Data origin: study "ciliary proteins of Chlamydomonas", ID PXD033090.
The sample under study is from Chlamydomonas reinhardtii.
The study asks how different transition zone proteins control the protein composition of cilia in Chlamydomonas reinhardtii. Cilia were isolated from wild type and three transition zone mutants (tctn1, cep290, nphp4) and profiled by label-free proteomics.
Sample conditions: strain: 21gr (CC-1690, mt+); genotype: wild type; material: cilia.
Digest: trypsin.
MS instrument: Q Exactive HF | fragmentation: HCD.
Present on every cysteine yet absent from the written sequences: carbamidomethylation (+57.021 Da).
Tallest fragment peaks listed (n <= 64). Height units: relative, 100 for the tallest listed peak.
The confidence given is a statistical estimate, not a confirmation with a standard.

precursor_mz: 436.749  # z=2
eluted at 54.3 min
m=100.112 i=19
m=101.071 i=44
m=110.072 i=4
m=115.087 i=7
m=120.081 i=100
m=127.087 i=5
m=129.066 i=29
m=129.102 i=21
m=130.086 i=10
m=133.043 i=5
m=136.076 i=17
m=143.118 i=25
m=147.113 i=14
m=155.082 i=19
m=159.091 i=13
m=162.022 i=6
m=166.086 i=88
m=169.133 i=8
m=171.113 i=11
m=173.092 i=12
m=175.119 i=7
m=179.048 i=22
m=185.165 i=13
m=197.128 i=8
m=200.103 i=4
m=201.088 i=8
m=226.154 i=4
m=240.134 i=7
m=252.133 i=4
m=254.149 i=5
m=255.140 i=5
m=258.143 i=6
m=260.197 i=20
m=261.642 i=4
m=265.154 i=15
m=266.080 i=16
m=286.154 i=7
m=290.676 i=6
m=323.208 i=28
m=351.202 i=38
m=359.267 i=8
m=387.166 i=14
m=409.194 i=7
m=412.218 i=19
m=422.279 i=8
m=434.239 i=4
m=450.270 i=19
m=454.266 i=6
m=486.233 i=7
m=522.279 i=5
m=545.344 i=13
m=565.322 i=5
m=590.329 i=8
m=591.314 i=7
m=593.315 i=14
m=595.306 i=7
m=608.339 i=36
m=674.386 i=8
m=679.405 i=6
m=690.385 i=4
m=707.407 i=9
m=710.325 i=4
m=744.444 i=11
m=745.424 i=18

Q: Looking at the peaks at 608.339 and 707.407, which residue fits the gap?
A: That is a gap of 99.068, so it matches valine (V) (residue mass 99.068).

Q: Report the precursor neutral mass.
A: Applying (m/z − 1.00728) × 2 yields 871.483 Da.

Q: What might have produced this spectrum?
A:
* KEPGPVVF: 98%

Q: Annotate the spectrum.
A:
imm. F	120.081
y1	166.086
b2-H2O	240.134
internal-PGP	252.133
internal-GPV	254.149
b5²⁺	255.140
b2	258.143
y2	265.154
internal-PGPV	351.202
b4	412.218
internal-PGPVV	450.270
b6-H2O	590.329
b6-NH3	591.314
b6	608.339
b7-NH3	690.385
b7	707.407

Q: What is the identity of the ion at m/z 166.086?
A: The ion y1 gives the peak at m/z 166.086; it corresponds to the last residue (F), charge 1+.